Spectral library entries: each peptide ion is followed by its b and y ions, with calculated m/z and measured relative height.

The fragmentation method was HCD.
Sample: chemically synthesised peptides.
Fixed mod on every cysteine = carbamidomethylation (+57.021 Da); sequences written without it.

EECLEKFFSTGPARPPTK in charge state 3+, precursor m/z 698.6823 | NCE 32
<pre>
(147.113 31) y1
(248.160 3) y2
(259.092 22) b2
(299.687 2) y5^2
(345.213 4) y3
(383.732 72) y7^2
(412.243 54) y8^2
(419.123 23) b3
(442.266 37) y4
(462.767 25) y9^2
(506.283 17) y10^2
(532.207 6) b4
(579.817 7) y11^2
(598.367 10) y5
(653.351 10) y12^2
(661.250 7) b5
(669.404 17) y6
(717.399 24) y13^2
(766.457 100) y7
(781.920 24) y14^2
(789.345 5) b6
(823.478 81) y8
(826.891 6) b14^2
(838.462 18) y15^2
(875.417 3) b15^2
(924.526 34) y9
(936.413 13) b7
(974.467 5) b17^2
(982.999 4) y17^2
(1011.558 33) y10
(1083.482 4) b8
(1158.627 14) y11
(1305.695 8) y12
</pre>

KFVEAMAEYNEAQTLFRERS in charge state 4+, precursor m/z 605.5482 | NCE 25
<pre>
(106.050 17) y1
(347.685 3) y5^2
(353.683 5) b6^2
(389.202 5) b7^2
(450.897 6) y11^3
(453.723 6) b8^2
(454.751 5) y7^2
(504.282 4) b4
(505.251 23) y12^3
(518.780 17) y8^2
(554.299 60) y9^2
(571.945 3) y14^3
(575.319 44) b5
(618.820 47) y10^2
(675.842 100) y11^2
(706.359 37) b6
(757.373 79) y12^2
(777.396 27) b7
(821.895 29) y13^2
(857.413 22) y14^2
(906.439 41) b8
</pre>

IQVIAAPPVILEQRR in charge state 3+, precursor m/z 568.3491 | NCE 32
<pre>
(175.119 4) y1
(230.143 1) y3^2
(242.150 45) b2
(341.218 12) b3
(454.302 1) b4
(459.279 3) y3
(505.809 1) y8^2
(554.335 39) y9^2
(588.321 1) y4
(589.854 21) y10^2
(625.372 48) y11^2
(681.914 68) y12^2
(701.405 1) y5
(731.449 100) y13^2
(795.478 3) y14^2
(814.489 1) y6
(1010.611 2) y8
(1107.663 5) y9
(1249.738 1) y11
</pre>

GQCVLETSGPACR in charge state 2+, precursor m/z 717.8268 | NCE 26
<pre>
(175.119 20) y1
(186.087 30) b2
(335.150 9) y2
(346.118 58) b3
(445.186 25) b4
(503.239 31) y4
(558.270 23) b5
(560.261 62) y5
(625.287 28) y11^2
(647.293 55) y6
(687.313 22) b6
(689.316 22) y12^2
(748.341 94) y7
(788.361 14) b7
(877.383 91) y8
(932.414 13) b9
(990.467 100) y9
(1089.536 30) y10
(1249.566 25) y11
</pre>

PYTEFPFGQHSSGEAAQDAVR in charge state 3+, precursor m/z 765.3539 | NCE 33
<pre>
(175.119 18) y1
(261.123 48) b2
(274.187 2) y2
(345.224 30) y3
(362.171 20) b3
(460.251 7) y4
(491.214 22) b4
(588.310 7) y5
(614.289 21) y12^2
(638.282 8) b5
(659.347 13) y6
(689.807 2) b12^2
(706.829 14) y14^2
(730.384 20) y7
(780.363 16) y15^2
(828.890 100) y16^2
(859.427 9) y8
(882.403 2) b7
(902.424 43) y17^2
(916.448 26) y9
(939.425 3) b8
(966.945 10) y18^2
(1003.480 40) y10
(1017.469 38) y19^2
(1067.483 2) b9
(1090.512 66) y11
(1099.001 12) y20^2
(1227.571 31) y12
(1355.630 2) y13
(1412.651 7) y14
(1656.772 5) y16
</pre>

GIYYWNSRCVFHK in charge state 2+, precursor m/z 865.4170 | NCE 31
<pre>
(147.113 19) y1
(284.172 45) y2
(334.176 48) b3
(617.301 15) y9^2
(698.833 30) y10^2
(780.364 51) y11^2
(792.364 42) b12^2
(1047.515 22) y8
(1233.595 33) y9
(1299.594 35) b10
(1446.662 100) b11
</pre>

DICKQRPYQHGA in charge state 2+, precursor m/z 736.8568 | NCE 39
<pre>
(284.135 100) y3
(672.310 30) y6
(801.404 37) b6
(828.411 36) y7
(956.470 45) y8
(1084.565 32) y9
(1189.578 42) b9
(1244.595 26) y10
</pre>

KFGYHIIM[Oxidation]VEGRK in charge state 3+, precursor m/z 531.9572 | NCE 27
<pre>
(147.113 5) y1
(276.171 5) b2
(294.677 2) y5^2
(317.161 12) b5^2
(360.235 10) y3
(368.195 10) y6^2
(373.703 20) b6^2
(424.737 26) y7^2
(430.245 16) b7^2
(481.279 13) y8^2
(496.255 3) b4
(503.763 22) b8^2
(549.808 13) y9^2
(553.297 4) b9^2
(588.346 18) y5
(617.818 3) b10^2
(631.340 4) y10^2
(633.314 25) b5
(659.850 45) y11^2
(724.379 7) b12^2
(733.385 100) y12^2
(735.382 25) y6
(746.398 16) b6
(848.466 13) y7
(859.482 2) b7
(961.550 3) y8
(1006.518 1) b8
</pre>

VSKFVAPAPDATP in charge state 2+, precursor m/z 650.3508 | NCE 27
<pre>
(116.071 100) y1
(187.108 4) b2
(217.118 30) y2
(315.203 6) b3
(400.737 1) b8^2
(462.271 12) b4
(500.235 19) y5
(506.777 16) b10^2
(542.295 14) b11^2
(557.301 1) y11^2
(561.340 30) b5
(571.272 3) y6
(592.819 18) b12^2
(632.377 48) b6
(668.325 25) y7
(729.429 6) b7
(739.362 20) y8
(800.466 41) b8
(1012.546 8) b10
(1083.583 23) b11
(1113.594 3) y11
(1184.631 65) b12
</pre>

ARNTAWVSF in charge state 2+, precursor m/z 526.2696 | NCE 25
<pre>
(166.086 44) y1
(253.118 84) y2
(350.680 9) b6^2
(352.187 5) y3
(400.214 9) b7^2
(443.236 4) b4
(443.730 14) b8^2
(514.273 14) b5
(538.266 2) y4
(700.353 50) b6
(799.421 100) b7
(886.453 27) b8
</pre>

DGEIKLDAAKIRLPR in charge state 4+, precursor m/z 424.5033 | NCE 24
<pre>
(173.056 19) b2
(175.119 1) y1
(261.517 1) y6^3
(272.142 1) b5^2
(272.172 1) y2
(285.196 3) y7^3
(302.098 16) b3
(308.875 31) y8^3
(327.724 4) y5^2
(328.684 1) b6^2
(347.217 6) y9^3
(384.912 16) y10^3
(386.198 1) b7^2
(391.772 10) y6^2
(415.182 4) b4
(427.290 19) y7^2
(427.610 41) y11^3
(437.586 1) b12^3
(462.809 25) y8^2
(465.305 100) y12^3
(508.319 43) y13^3
(520.322 30) y9^2
(527.326 77) y14^3
(543.277 1) b5
(576.864 34) y10^2
(640.912 7) y11^2
(656.361 2) b6
(697.454 1) y12^2
(771.388 4) b7
(842.425 1) b8
</pre>

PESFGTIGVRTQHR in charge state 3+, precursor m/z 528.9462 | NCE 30
<pre>
(175.119 10) y1
(227.103 20) b2
(314.135 5) b3
(427.241 1) y7^2
(483.783 1) y8^2
(534.307 3) y9^2
(562.818 14) y10^2
(636.352 14) y11^2
(679.868 100) y12^2
(705.860 1) b13^2
(744.389 52) y13^2
</pre>

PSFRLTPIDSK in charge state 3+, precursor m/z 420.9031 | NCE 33
<pre>
(147.113 29) y1
(185.092 8) b2
(234.145 100) y2
(244.634 7) b4^2
(280.158 4) y5^2
(301.176 3) b5^2
(349.172 20) y3
(351.700 20) b6^2
(400.227 15) b7^2
(462.256 5) y4
(488.262 8) b4
(514.282 4) b9^2
(538.809 7) y9^2
(559.309 18) y5
(582.325 35) y10^2
(601.346 6) b5
(660.356 2) y6
(702.393 25) b6
(773.440 1) y7
(799.446 2) b7
(1027.557 2) b9
</pre>

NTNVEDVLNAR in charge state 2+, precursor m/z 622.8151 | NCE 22
<pre>
(175.119 4) y1
(216.098 65) b2
(246.156 7) y2
(330.141 21) b3
(360.199 21) y3
(408.714 1) y7^2
(429.209 42) b4
(458.248 1) y8^2
(473.283 28) y4
(515.270 11) y9^2
(558.252 7) b5
(565.794 12) y10^2
(572.352 13) y5
(673.279 4) b6
(687.378 32) y6
(772.347 5) b7
(816.421 100) y7
(885.431 3) b8
(915.489 33) y8
(999.474 1) b9
(1029.532 46) y9
(1070.511 1) b10
(1130.580 1) y10
</pre>